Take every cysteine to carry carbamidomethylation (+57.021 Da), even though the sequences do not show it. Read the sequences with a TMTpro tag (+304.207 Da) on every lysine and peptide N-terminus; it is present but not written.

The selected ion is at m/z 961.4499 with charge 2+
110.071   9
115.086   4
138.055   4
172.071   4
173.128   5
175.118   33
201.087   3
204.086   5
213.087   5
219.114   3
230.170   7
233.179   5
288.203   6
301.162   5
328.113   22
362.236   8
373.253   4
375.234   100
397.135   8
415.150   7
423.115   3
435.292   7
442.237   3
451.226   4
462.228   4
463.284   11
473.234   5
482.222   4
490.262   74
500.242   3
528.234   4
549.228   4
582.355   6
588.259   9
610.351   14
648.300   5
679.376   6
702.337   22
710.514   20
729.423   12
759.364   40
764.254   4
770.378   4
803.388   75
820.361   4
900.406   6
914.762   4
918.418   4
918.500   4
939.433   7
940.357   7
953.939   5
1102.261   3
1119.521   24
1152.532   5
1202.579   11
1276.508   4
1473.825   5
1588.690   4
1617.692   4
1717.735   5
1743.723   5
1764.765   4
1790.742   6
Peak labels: y1 = 175.118, PD internal = 213.087, y2 = 288.203, PDD internal = 328.113, b1 = 362.236, y3 = 375.234, a2 = 435.292, b2 = 463.284, y4-NH3 = 473.234, y4 = 490.262, a3 = 582.355, y5-NH3 = 588.259, b3 = 610.351, y6 = 702.337, b4 = 770.378, y7 = 803.388, y8-H2O = 900.406, y8 = 918.418, b7 = 1119.521
What it could be:
  GTFCSFDTPDDSIR (high, 99%)
Modified residues: only the fixed ones
Chemical formula: C76[13C]7H125N19[15N]2O29S
Calculated monoisotopic mass: 1920.8848 Da
Precursor error: +0.2 ppm
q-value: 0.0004
Taxon: Homo sapiens
Measured neutral mass: 1920.885 Da

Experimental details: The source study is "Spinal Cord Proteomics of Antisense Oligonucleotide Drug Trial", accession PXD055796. Sampled organism(s): Homo sapiens. Sample details: run type: fraction series; material: spinal cord tissue; extract: high-pH reversed-phase peptide fraction; fraction: 55. The proteins had been digested by trypsin. Precursors were fragmented using HCD; instrument: Orbitrap Astral.